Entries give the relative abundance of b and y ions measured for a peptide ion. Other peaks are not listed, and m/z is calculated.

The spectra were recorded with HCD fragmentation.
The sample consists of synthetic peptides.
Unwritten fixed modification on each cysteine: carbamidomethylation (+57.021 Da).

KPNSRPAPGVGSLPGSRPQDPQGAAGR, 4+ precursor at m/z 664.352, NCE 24
<p m="175.119" h="0.3"/> <y1>
<p m="214.119" h="0.2"/> <b4++>
<p m="226.155" h="0.8"/> <b2>
<p m="292.169" h="0.2"/> <b5++>
<p m="303.178" h="0.2"/> <y3>
<p m="328.677" h="1.7"/> <y7++>
<p m="340.696" h="1.7"/> <b6++>
<p m="376.214" h="12.8"/> <b7++>
<p m="386.191" h="0.2"/> <y8++>
<p m="424.741" h="3.8"/> <b8++>
<p m="431.236" h="0.8"/> <y5>
<p m="453.251" h="3.7"/> <b9++>
<p m="465.236" h="18.9"/> <y14+++>
<p m="498.746" h="1.1"/> <y10++>
<p m="502.785" h="21.4"/> <b10++>
<p m="502.931" h="1.6"/> <y15+++>
<p m="531.296" h="6.4"/> <b11++>
<p m="553.641" h="0.3"/> <b17+++>
<p m="574.812" h="10.8"/> <b12++>
<p m="576.797" h="0.3"/> <y11++>
<p m="583.331" h="1.6"/> <b5>
<p m="583.971" h="0.6"/> <y18+++>
<p m="620.313" h="1.0"/> <y12++>
<p m="631.354" h="47.9"/> <b13++>
<p m="635.329" h="58.3"/> <y20+++>
<p m="648.824" h="4.1"/> <y13++>
<p m="656.347" h="11.8"/> <y7>
<p m="667.020" h="4.2"/> <b20+++>
<p m="679.881" h="0.8"/> <b14++>
<p m="680.384" h="1.1"/> <b6>
<p m="691.359" h="2.3"/> <y22+++>
<p m="697.350" h="100.0"/> <y14++>
<p m="699.371" h="0.7"/> <b21+++>
<p m="751.421" h="20.6"/> <b7>
<p m="753.892" h="3.9"/> <y15++>
<p m="771.374" h="0.6"/> <y8>
<p m="797.408" h="6.9"/> <y16++>
<p m="825.919" h="19.3"/> <y17++>
<p m="827.430" h="1.7"/> <b26+++>
<p m="829.958" h="0.7"/> <b17++>
<p m="875.453" h="2.5"/> <y18++>
<p m="903.964" h="3.4"/> <y19++>
<p m="905.495" h="1.0"/> <b9>
<p m="952.490" h="10.0"/> <y20++>
<p m="988.009" h="1.0"/> <y21++>
<p m="996.486" h="0.9"/> <y10>
<p m="1004.564" h="0.8"/> <b10>
<p m="1148.617" h="0.7"/> <b12>
<p m="1261.701" h="2.4"/> <b13>

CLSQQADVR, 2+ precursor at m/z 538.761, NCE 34
<p m="175.119" h="19.8"/> <y1>
<p m="274.122" h="18.5"/> <b2>
<p m="274.187" h="63.8"/> <y2>
<p m="361.154" h="8.4"/> <b3>
<p m="389.214" h="4.8"/> <y3>
<p m="460.251" h="16.5"/> <y4>
<p m="588.310" h="19.5"/> <y5>
<p m="716.369" h="16.5"/> <y6>
<p m="803.401" h="100.0"/> <y7>
<p m="916.485" h="6.9"/> <y8>

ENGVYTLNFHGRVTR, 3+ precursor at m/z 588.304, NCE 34
<p m="175.119" h="28.9"/> <y1>
<p m="244.093" h="4.2"/> <b2>
<p m="301.114" h="6.8"/> <b3>
<p m="363.212" h="2.9"/> <y6++>
<p m="436.746" h="7.6"/> <y7++>
<p m="493.768" h="10.7"/> <y8++>
<p m="550.310" h="20.9"/> <y9++>
<p m="600.833" h="48.0"/> <y10++>
<p m="682.365" h="100.0"/> <y11++>
<p m="731.899" h="4.8"/> <y12++>
<p m="760.410" h="28.6"/> <y13++>
<p m="817.432" h="4.8"/> <y14++>

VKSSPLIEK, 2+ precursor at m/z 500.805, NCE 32
<p m="147.113" h="7.2"/> <y1>
<p m="228.171" h="15.5"/> <b2>
<p m="276.155" h="9.8"/> <y2>
<p m="300.192" h="0.2"/> <y5++>
<p m="306.689" h="0.2"/> <b6++>
<p m="315.203" h="3.2"/> <b3>
<p m="389.239" h="7.7"/> <y3>
<p m="402.235" h="0.7"/> <b4>
<p m="451.271" h="36.0"/> <y8++>
<p m="499.287" h="1.1"/> <b5>
<p m="502.324" h="0.9"/> <y4>
<p m="599.376" h="20.0"/> <y5>
<p m="612.372" h="1.8"/> <b6>
<p m="686.408" h="12.2"/> <y6>
<p m="725.456" h="1.9"/> <b7>
<p m="773.440" h="100.0"/> <y7>
<p m="854.498" h="1.0"/> <b8>
<p m="901.535" h="7.1"/> <y8>

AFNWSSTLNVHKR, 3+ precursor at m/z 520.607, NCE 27
<p m="175.119" h="6.1"/> <y1>
<p m="219.113" h="23.8"/> <b2>
<p m="303.214" h="2.7"/> <y2>
<p m="327.196" h="1.3"/> <y5++>
<p m="333.156" h="11.5"/> <b3>
<p m="383.738" h="1.5"/> <y6++>
<p m="434.262" h="4.1"/> <y7++>
<p m="440.273" h="6.3"/> <y3>
<p m="477.778" h="16.7"/> <y8++>
<p m="519.235" h="2.0"/> <b4>
<p m="521.294" h="96.3"/> <y9++>
<p m="539.341" h="2.5"/> <y4>
<p m="614.333" h="54.6"/> <y10++>
<p m="653.384" h="7.6"/> <y5>
<p m="671.355" h="100.0"/> <y11++>
<p m="744.889" h="6.3"/> <y12++>
<p m="766.468" h="3.1"/> <y6>
<p m="867.516" h="2.5"/> <y7>
<p m="954.548" h="4.7"/> <y8>
<p m="1041.580" h="8.8"/> <y9>

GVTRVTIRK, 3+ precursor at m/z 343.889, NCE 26
<p m="147.113" h="100.0"/> <y1>
<p m="157.097" h="3.2"/> <b2>
<p m="257.161" h="16.9"/> <b5++>
<p m="258.145" h="32.0"/> <b3>
<p m="386.761" h="6.6"/> <y6++>
<p m="442.277" h="13.2"/> <b8++>

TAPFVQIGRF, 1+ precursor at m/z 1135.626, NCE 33
<p m="270.145" h="47.4"/> <b3>
<p m="379.209" h="63.6"/> <y3>
<p m="417.213" h="72.0"/> <b4>
<p m="492.293" h="50.0"/> <y4>
<p m="516.282" h="91.7"/> <b5>
<p m="620.352" h="39.6"/> <y5>
<p m="644.340" h="64.1"/> <b6>
<p m="757.424" h="36.8"/> <b7>
<p m="963.541" h="61.7"/> <y8>
<p m="970.547" h="100.0"/> <b9>
<p m="1034.578" h="26.7"/> <y9>

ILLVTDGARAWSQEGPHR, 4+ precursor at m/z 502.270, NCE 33
<p m="175.119" h="9.1"/> <y1>
<p m="205.119" h="0.5"/> <y3++>
<p m="227.175" h="29.3"/> <b2>
<p m="233.630" h="1.6"/> <y4++>
<p m="312.178" h="1.2"/> <y2>
<p m="340.259" h="3.4"/> <b3>
<p m="405.696" h="0.3"/> <y7++>
<p m="409.231" h="3.3"/> <y3>
<p m="451.225" h="1.3"/> <y12+++>
<p m="466.252" h="16.7"/> <y4>
<p m="523.250" h="2.1"/> <y14+++>
<p m="556.273" h="0.5"/> <y15+++>
<p m="595.295" h="5.0"/> <y5>
<p m="612.305" h="1.0"/> <y10++>
<p m="647.824" h="1.2"/> <y11++>
<p m="676.334" h="43.1"/> <y12++>
<p m="723.353" h="2.5"/> <y6>
<p m="733.848" h="24.3"/> <y13++>
<p m="784.372" h="100.0"/> <y14++>
<p m="810.385" h="3.5"/> <y7>
<p m="833.906" h="27.5"/> <y15++>
<p m="890.448" h="3.0"/> <y16++>
<p m="996.465" h="1.2"/> <y8>
<p m="1067.502" h="1.6"/> <y9>

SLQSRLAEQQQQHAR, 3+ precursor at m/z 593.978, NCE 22
<p m="175.119" h="7.6"/> <y1>
<p m="201.123" h="23.1"/> <b2>
<p m="246.156" h="7.9"/> <y2>
<p m="320.170" h="4.0"/> <y5++>
<p m="329.182" h="5.4"/> <b3>
<p m="378.722" h="4.9"/> <b7++>
<p m="383.215" h="20.2"/> <y3>
<p m="384.199" h="6.1"/> <y6++>
<p m="443.243" h="5.9"/> <b8++>
<p m="448.228" h="35.6"/> <y7++>
<p m="507.272" h="16.7"/> <b9++>
<p m="511.274" h="22.9"/> <y4>
<p m="512.750" h="7.7"/> <y8++>
<p m="571.302" h="18.9"/> <b10++>
<p m="635.331" h="5.8"/> <b11++>
<p m="639.332" h="30.9"/> <y5>
<p m="699.360" h="14.9"/> <b12++>
<p m="726.377" h="41.8"/> <y12++>
<p m="767.391" h="17.6"/> <y6>
<p m="767.890" h="23.3"/> <b13++>
<p m="790.406" h="100.0"/> <y13++>
<p m="803.408" h="18.7"/> <b14++>
<p m="885.479" h="26.4"/> <b8>
<p m="1013.537" h="5.0"/> <b9>